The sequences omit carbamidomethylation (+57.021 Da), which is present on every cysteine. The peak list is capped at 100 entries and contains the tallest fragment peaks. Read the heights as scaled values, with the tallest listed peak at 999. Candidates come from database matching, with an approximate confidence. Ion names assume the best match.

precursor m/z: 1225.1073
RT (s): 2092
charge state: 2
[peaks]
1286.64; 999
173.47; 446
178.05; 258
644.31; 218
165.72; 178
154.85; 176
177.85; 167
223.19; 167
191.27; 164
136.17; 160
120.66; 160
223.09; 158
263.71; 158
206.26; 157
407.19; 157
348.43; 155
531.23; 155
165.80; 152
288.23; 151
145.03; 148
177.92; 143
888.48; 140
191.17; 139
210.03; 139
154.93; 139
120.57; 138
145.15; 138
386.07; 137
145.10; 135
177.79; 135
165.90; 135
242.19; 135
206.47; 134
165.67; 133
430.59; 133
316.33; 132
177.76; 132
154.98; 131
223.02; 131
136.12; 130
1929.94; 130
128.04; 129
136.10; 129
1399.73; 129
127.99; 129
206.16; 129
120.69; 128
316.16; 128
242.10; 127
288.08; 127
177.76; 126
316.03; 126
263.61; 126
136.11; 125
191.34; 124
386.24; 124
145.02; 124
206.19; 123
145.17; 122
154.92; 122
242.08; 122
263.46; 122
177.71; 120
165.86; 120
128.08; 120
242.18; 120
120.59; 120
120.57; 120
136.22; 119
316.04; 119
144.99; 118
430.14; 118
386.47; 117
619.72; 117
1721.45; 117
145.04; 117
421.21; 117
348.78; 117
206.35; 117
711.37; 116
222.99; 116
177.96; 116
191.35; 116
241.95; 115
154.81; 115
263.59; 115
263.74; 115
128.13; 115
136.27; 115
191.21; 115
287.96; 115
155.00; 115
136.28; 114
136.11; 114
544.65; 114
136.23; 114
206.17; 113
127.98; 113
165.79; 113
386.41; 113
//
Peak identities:
  1286.64 y10
  888.48 y7
  1929.94 y16
  1399.73 y11
  421.21 b4
Sequence: ISYGVPNSTMIPWDILTEEQR
Certainty: 0.85
Lower-ranked matches: none
PTMs: none; Formula: C109H169N27O35S; Matched intensity: 11%; Source protein: C-type diheme-containing protein (KsCSTR_49500, Q1PVE1); Position in protein: 103-123; Species: Kuenenia stuttgartiensis; Termini: one end was not made by the enzyme; Order not shown by the fragments: I1-G4, P6-M10, P12-D14, I15-R21

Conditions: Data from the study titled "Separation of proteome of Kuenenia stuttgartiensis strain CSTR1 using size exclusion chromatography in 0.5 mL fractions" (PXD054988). Taxonomy: Candidatus Kuenenia stuttgartensis. The sample: run type: fraction series; strain: CSTR1; material: cell extract; extract: size exclusion fraction F3 (0.5 mL); fraction: F3. Digested with trypsin. For these measurements the instrument was Orbitrap Fusion and fragmentation was done by HCD.